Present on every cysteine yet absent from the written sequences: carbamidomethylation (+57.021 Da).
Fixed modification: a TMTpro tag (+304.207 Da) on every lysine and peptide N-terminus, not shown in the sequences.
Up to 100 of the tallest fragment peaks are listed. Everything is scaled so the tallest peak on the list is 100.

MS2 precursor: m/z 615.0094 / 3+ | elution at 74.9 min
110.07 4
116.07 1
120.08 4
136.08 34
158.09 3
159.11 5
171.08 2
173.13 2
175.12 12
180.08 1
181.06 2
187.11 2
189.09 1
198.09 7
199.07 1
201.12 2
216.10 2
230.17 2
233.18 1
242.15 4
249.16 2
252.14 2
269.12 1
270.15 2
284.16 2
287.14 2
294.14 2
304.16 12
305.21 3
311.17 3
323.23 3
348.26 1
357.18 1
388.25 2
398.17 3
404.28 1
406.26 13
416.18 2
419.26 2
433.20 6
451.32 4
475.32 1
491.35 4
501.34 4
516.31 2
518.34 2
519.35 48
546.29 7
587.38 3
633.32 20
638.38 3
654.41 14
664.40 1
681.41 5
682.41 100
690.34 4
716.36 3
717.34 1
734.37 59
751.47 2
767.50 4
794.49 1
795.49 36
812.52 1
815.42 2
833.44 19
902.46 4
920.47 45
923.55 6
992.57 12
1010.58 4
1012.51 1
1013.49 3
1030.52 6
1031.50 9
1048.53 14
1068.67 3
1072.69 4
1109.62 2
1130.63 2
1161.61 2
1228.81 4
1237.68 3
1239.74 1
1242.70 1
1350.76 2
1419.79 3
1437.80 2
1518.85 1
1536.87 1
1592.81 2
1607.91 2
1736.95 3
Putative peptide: TLYLQSVTSIEER - confident, 99%
Elemental formula: C75[13C]7H136N18[15N]2O27
Calculated monoisotopic mass: 1842.0059 Da
Error: +0.2 ppm
Share of listed intensity explained: 83%
Measured neutral mass: 1842.006 Da
Residues whose order the peaks leave open: none
Identified fragments:
- 682.41: b_3
- 734.37: y_6
- 519.35: b_2
- 920.47: y_8
- 795.49: b_4
- 136.08: imm Y
- 633.32: y_5
- 833.44: y_7
- 654.41: a_3
- 1048.53: y_9
- 406.26: b_1
- 992.57: b_6-H2O
- 175.12: y_1
- 304.16: y_2
- 1031.50: y_9-NH3
- 546.29: y_4
- 198.09: QS-H2O internal
- 1030.52: y_9-H2O
- 433.20: y_3
- 923.55: b_5
- 159.11: SV-CO internal
- 1010.58: b_6
- 242.15: LQ internal
- 902.46: y_8-H2O
- 767.50: a_4
- 491.35: a_2
- 501.34: b_2-H2O
- 158.09: y_1-NH3
- 305.21: tag ion
- 716.36: y_6-H2O
- 173.13: VT-CO internal
- 201.12: VT internal
- 287.14: y_2-NH3
- 171.08: TS-H2O internal
- 1161.61: y_10
- 216.10: QS internal
- 187.11: SV internal
- 416.18: y_3-NH3
- 815.42: y_7-H2O
- 189.09: TS internal
- 717.34: y_6-NH3
- 664.40: b_3-H2O

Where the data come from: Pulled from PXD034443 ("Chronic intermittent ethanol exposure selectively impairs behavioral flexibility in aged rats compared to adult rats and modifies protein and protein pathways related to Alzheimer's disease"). The sample material stems from Rattus norvegicus. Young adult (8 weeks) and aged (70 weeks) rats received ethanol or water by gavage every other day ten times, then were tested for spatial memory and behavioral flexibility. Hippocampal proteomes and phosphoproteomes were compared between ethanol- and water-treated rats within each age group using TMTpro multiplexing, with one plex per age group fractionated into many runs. Conditions of this sample: material: hippocampus; time: aged (70 weeks old at start); tmt mix: ethanol gavage and water gavage rats; fraction: 4. Proteins were subjected to digestion with trypsin. Recorded on Q Exactive HF.